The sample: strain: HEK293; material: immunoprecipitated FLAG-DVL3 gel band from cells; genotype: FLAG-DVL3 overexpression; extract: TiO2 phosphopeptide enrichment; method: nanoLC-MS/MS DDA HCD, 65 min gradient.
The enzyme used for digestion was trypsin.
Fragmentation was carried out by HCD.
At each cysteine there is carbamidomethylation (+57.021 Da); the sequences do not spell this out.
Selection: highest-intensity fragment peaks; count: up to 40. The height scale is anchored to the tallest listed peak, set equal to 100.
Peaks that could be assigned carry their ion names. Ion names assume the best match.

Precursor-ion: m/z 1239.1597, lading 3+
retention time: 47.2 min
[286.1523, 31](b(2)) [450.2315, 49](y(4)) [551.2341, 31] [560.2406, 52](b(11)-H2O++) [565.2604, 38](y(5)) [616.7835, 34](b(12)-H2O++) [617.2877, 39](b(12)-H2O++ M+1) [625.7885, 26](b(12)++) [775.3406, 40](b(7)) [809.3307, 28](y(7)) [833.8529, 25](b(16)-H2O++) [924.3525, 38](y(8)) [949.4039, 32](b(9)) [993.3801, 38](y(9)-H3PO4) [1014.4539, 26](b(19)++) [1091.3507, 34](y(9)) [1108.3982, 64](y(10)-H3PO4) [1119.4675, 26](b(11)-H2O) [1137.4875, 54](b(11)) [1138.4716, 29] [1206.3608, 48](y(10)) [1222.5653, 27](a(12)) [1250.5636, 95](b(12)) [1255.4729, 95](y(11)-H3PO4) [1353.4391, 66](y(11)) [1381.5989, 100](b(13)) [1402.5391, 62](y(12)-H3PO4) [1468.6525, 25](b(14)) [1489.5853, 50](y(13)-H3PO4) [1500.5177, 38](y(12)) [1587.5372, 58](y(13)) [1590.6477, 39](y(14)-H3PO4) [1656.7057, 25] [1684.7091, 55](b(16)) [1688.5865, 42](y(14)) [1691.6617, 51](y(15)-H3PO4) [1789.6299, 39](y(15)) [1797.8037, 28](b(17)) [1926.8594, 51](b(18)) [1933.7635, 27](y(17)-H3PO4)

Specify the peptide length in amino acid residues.
33 residues in total.

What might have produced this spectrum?
REPGGYDSSSTLMSSELETTSFFDS[Phospho]DEDDSTSR (almost certain, 99%)

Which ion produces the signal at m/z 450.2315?
Peak m/z 450.2315 -> y(4): the last 4 residues (STSR), charge 1+.

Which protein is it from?
Segment polarity protein dishevelled homolog DVL-3 (DVL3, Q92997), residues 168 to 200.

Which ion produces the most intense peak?
Peak m/z 1381.5989 -> b(13): the first 13 residues (REPGGYDSSSTLM), charge 1+.